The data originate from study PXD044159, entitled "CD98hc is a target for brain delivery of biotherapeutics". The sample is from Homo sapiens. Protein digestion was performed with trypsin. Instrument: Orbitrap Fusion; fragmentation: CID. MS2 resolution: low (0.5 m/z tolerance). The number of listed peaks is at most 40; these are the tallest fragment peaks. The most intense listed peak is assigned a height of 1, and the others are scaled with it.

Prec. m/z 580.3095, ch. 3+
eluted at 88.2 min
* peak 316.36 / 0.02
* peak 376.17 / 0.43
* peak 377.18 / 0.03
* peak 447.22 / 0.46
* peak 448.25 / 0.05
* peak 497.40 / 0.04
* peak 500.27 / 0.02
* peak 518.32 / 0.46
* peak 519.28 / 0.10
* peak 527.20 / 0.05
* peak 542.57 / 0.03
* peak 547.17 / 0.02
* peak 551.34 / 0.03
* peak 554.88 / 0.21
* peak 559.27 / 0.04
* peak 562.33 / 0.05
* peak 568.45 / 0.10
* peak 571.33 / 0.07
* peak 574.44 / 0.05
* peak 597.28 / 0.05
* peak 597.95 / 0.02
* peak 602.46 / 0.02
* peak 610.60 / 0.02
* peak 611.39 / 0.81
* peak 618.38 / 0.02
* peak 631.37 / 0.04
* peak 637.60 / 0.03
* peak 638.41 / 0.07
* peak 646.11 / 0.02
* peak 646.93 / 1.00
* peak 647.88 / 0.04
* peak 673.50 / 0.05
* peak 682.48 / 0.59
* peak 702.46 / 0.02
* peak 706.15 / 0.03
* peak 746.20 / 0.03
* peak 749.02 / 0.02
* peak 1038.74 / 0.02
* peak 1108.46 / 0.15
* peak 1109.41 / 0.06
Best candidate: NSTTDQVYQAIAAK(+229.16)
Match confidence: very high
Next best: none
PTMs: a TMT 6/10/11-plex tag on K14 | Monoisotopic mass: 1737.9100 Da | Backbone bonds with an ion: 6 of 13 | Protein: Sorting nexin-27 (SNX27, Q96L92) | Species: Homo sapiens | Neutral mass: 1737.907 Da
Peak labels: 376.17 y1 | 377.18 y1+i | 447.22 y2 | 448.25 y2+i | 497.40 y7²⁺ | 500.27 y3-H2O | 518.32 y3 | 554.88 b10²⁺ | 631.37 y4 | 646.93 b12²⁺ | 682.48 b13²⁺ | 702.46 y5 | 746.20 b7 | 1108.46 b10 | 1109.41 b10+i